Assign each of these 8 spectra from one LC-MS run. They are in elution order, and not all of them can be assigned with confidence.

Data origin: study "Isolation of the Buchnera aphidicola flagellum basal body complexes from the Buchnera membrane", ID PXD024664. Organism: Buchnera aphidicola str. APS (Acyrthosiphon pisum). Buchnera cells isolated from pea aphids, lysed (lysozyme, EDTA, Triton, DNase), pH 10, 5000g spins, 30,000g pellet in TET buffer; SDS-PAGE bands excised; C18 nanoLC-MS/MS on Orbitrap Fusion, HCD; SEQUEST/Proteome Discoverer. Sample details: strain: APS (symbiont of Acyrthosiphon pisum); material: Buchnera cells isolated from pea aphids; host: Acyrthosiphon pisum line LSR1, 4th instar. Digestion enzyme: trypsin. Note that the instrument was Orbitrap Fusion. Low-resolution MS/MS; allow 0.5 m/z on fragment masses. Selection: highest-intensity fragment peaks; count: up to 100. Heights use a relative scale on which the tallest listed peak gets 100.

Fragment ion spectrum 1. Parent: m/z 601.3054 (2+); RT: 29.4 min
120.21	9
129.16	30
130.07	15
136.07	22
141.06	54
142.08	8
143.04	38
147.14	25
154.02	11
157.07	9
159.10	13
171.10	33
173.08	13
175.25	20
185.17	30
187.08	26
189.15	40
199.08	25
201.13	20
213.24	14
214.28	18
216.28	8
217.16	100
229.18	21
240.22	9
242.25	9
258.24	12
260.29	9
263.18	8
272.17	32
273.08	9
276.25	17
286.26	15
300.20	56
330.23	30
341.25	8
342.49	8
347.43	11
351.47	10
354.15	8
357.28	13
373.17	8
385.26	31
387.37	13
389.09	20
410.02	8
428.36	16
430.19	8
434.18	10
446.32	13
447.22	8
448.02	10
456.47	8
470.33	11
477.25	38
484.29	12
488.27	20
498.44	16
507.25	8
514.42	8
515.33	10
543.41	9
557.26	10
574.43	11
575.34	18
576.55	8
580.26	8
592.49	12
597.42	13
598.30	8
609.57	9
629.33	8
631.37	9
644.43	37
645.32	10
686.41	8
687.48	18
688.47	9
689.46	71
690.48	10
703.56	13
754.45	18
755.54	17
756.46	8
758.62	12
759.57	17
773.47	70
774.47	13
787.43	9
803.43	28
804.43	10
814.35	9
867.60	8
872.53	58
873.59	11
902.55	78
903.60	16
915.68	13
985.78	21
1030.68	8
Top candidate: IWVNPDC(cam)GLK (98%)
Identified fragments: 147.14 -> y1, 260.29 -> y2, 477.25 -> y4, 689.46 -> y6, 803.43 -> y7, 902.55 -> y8, 300.20 -> b2, 129.16 -> y1-H2O, 242.25 -> y2-H2O, 272.17 -> a2, 592.49 -> parent-H2O++, 159.10 -> imm W, 690.48 -> y6 isotope, 804.43 -> y7 isotope, 903.60 -> y8 isotope

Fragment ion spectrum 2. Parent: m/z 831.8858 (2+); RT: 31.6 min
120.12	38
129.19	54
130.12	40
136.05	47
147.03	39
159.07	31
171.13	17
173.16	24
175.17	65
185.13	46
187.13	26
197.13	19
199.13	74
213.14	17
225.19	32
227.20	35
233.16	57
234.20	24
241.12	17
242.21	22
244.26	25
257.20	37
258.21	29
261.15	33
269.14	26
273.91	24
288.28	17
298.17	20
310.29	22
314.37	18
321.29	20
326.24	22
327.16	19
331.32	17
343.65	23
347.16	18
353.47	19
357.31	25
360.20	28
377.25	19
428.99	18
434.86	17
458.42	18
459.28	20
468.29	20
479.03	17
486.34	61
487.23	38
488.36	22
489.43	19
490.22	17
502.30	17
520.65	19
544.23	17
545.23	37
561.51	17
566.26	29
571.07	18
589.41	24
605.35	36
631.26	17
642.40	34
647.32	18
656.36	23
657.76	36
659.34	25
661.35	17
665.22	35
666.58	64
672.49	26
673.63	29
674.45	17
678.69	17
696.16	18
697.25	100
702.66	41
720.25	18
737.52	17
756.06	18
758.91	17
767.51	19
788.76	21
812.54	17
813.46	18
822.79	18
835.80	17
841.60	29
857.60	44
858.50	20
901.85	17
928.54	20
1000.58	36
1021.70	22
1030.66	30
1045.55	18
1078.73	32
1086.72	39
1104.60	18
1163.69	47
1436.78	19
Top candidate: LISWYDNETGYSSK (90%)
Identified fragments: 147.03 -> y1, 321.29 -> y3, 642.40 -> y6, 1000.58 -> y9, 1163.69 -> y10, 1436.78 -> y12, 227.20 -> b2, 314.37 -> b3, 1021.70 -> b8, 129.19 -> y1-H2O, 1104.60 -> b9-H2O, 199.13 -> a2, 136.05 -> imm Y, 159.07 -> imm W

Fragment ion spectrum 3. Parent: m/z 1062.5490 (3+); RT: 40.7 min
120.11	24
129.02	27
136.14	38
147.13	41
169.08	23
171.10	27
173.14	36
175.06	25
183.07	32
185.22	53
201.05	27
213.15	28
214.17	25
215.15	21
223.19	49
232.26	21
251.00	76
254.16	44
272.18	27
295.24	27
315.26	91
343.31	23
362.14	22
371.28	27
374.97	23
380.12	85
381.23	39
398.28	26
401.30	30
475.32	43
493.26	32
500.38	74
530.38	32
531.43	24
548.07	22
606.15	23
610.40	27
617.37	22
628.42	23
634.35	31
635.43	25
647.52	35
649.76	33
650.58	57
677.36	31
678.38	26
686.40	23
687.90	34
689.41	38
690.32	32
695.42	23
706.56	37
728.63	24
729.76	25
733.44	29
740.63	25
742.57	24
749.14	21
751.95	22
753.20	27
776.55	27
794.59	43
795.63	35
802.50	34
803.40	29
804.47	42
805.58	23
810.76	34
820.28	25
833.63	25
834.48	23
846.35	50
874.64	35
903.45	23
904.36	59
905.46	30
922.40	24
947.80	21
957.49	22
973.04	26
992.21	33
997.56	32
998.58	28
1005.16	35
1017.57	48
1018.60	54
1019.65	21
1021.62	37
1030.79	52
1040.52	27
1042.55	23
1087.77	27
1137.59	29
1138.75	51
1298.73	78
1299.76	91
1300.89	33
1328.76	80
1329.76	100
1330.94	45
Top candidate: VLENAEGDRTTPSIIAYTQEGEVLVGQPAK (90%)
Identified fragments: 147.13 -> y1, 315.26 -> y3, 500.38 -> y5, 997.56 -> y10, 213.15 -> b2, 742.57 -> b14++, 1030.79 -> b19++, 957.49 -> b18-H2O++, 185.22 -> a2, 695.42 -> b7-H2O or y7-NH3, 136.14 -> imm Y

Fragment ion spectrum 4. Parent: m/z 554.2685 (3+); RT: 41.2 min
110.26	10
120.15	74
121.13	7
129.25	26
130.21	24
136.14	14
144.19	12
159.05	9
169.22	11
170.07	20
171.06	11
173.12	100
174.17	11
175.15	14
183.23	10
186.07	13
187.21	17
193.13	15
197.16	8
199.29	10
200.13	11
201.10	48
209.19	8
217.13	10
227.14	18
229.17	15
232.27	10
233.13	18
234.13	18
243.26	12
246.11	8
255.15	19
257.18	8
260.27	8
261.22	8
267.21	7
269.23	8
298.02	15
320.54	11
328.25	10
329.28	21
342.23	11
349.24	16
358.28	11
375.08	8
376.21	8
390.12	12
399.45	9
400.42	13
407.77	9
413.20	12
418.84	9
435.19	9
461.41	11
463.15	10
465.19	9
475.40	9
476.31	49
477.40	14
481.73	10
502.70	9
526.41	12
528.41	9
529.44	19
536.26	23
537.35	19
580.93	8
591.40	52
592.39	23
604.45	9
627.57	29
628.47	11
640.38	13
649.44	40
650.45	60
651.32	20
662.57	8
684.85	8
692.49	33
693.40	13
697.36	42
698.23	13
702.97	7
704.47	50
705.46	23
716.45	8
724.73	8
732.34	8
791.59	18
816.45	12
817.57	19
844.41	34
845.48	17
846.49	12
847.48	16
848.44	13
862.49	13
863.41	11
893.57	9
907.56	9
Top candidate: HDC(cam)INGFILDGFPR (99%)
Identified fragments: 175.15 -> y1, 476.31 -> y4, 591.40 -> y5, 704.47 -> y6, 817.57 -> y7, 413.20 -> b3, 640.38 -> b5, 697.36 -> b6, 349.24 -> b6++, 844.41 -> b7, 120.15 -> imm F, 477.40 -> y4 isotope, 592.39 -> y5 isotope, 698.23 -> b6 isotope, 705.46 -> y6 isotope, 845.48 -> b7 isotope

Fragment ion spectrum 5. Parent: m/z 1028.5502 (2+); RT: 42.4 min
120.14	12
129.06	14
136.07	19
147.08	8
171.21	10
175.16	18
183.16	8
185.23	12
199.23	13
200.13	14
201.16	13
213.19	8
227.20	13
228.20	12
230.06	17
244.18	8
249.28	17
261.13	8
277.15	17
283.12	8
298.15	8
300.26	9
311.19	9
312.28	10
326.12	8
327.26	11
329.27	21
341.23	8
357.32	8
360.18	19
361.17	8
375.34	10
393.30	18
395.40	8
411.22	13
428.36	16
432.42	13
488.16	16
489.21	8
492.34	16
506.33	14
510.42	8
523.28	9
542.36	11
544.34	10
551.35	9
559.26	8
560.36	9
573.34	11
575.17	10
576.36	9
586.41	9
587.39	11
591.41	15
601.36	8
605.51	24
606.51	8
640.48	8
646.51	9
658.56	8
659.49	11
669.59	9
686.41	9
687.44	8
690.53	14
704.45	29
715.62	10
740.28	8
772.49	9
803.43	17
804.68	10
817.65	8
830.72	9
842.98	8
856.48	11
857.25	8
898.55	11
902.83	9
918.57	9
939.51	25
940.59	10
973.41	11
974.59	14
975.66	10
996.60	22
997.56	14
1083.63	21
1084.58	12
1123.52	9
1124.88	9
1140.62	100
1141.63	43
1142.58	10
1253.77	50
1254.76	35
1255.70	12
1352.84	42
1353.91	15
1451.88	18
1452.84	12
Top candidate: IYTQVVVIGSGPAGYSAAFR (99%)
Identified fragments: 175.16 -> y1, 393.30 -> y3, 551.35 -> y5, 939.51 -> y9, 996.60 -> y10, 1083.63 -> y11, 542.36 -> y11++, 1140.62 -> y12, 1253.77 -> y13, 1352.84 -> y14, 1451.88 -> y15, 277.15 -> b2, 506.33 -> b4, 605.51 -> b5, 704.45 -> b6, 803.43 -> b7, 375.34 -> y3-H2O, 360.18 -> b3-H2O, 587.39 -> b5-H2O, 686.41 -> b6-H2O, 898.55 -> b8-H2O, 249.28 -> a2, 120.14 -> imm F, 136.07 -> imm Y, 606.51 -> b5 isotope, 940.59 -> y9 isotope, 997.56 -> y10 isotope, 1084.58 -> y11 isotope, 1141.63 -> y12 isotope, 1254.76 -> y13 isotope, 1353.91 -> y14 isotope, 1452.84 -> y15 isotope

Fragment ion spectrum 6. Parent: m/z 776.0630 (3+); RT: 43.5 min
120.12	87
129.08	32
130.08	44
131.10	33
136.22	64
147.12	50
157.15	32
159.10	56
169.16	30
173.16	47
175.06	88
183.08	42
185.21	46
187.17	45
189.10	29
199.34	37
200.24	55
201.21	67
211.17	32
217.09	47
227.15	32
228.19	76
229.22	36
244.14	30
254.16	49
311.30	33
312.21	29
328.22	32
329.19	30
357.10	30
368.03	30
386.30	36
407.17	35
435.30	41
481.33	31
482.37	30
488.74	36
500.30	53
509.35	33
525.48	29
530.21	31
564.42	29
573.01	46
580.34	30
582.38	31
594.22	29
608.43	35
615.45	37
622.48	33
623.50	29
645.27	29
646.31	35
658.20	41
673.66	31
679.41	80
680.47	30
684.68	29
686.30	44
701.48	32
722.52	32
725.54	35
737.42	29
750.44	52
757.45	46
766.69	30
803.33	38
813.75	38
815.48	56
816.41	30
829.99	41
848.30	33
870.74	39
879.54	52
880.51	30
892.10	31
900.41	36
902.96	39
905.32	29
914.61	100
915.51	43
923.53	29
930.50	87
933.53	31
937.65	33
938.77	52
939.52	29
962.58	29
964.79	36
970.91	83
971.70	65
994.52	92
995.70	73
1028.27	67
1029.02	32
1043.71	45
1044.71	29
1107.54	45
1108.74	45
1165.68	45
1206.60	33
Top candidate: GTLNLSNLHGLVLDEADEM(ox)LR (99%)
Identified fragments: 175.06 -> y1, 435.30 -> y3, 564.42 -> y4, 679.41 -> y5, 750.44 -> y6, 879.54 -> y7, 994.52 -> y8, 1107.54 -> y9, 1206.60 -> y10, 914.61 -> y16++, 1028.27 -> y18++, 159.10 -> b2, 386.30 -> b4, 157.15 -> y1-H2O, 757.45 -> y13++ or y20+++, 680.47 -> y5 isotope, 880.51 -> y7 isotope, 995.70 -> y8 isotope

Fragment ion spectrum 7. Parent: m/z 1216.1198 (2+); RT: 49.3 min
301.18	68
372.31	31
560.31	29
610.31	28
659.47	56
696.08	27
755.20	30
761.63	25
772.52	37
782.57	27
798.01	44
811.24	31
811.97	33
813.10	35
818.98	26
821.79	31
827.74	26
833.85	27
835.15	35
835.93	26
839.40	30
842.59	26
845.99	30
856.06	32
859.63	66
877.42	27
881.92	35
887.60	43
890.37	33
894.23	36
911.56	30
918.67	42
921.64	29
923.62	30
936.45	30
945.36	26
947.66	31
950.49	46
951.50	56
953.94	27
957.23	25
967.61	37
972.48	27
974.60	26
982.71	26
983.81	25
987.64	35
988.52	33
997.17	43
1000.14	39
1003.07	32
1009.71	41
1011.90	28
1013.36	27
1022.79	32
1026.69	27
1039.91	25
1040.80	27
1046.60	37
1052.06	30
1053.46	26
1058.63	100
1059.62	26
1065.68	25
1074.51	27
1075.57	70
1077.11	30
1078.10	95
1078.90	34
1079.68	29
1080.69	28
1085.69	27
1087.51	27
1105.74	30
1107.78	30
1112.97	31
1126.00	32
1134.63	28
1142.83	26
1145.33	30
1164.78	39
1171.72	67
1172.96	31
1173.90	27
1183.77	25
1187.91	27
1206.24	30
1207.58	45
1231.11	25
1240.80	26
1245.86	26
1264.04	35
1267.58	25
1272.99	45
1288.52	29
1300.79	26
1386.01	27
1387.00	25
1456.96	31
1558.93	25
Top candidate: ANDAAGDGTTTATLLAQSIVNEGLK (90%)
Identified fragments: 560.31 -> y5, 659.47 -> y6, 772.52 -> y7, 859.63 -> y8, 987.64 -> y9, 1058.63 -> y10, 1171.72 -> y11, 1386.01 -> y13, 1456.96 -> y14, 301.18 -> b3, 372.31 -> b4, 1046.60 -> b12, 842.59 -> y8-NH3, 1207.58 -> parent-H2O++, 1059.62 -> y10 isotope, 1387.00 -> y13 isotope

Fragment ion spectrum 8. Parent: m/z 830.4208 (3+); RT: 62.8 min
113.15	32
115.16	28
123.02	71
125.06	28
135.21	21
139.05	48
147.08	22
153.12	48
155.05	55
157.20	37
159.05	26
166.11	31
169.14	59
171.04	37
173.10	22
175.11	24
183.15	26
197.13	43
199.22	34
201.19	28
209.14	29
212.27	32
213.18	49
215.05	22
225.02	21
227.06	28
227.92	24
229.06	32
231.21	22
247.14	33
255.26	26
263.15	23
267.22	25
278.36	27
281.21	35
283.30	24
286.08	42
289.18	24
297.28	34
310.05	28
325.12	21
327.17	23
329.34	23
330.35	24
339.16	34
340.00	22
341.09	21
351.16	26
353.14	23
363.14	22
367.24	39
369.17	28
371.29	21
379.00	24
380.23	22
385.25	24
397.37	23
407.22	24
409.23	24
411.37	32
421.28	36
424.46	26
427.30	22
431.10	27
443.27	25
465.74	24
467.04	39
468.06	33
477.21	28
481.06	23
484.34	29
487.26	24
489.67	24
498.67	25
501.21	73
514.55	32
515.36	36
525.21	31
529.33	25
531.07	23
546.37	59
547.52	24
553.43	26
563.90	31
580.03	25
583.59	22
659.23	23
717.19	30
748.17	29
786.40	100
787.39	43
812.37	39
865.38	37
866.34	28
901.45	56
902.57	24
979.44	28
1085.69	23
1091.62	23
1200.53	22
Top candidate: VMSM(ox)VDSVLLVVDALDGPMPQTR (50%); VM(ox)SMVDSVLLVVDALDGPMPQTR (45%)
Same sequence; the site is what is uncertain.
Identified fragments for the first candidate: 175.11 -> y1, 501.21 -> y4, 786.40 -> y7, 901.45 -> y8, 1085.69 -> y10, 1200.53 -> y11, 231.21 -> b2, 865.38 -> b8, 1091.62 -> b10, 157.20 -> y1-H2O, 787.39 -> y7 isotope, 902.57 -> y8 isotope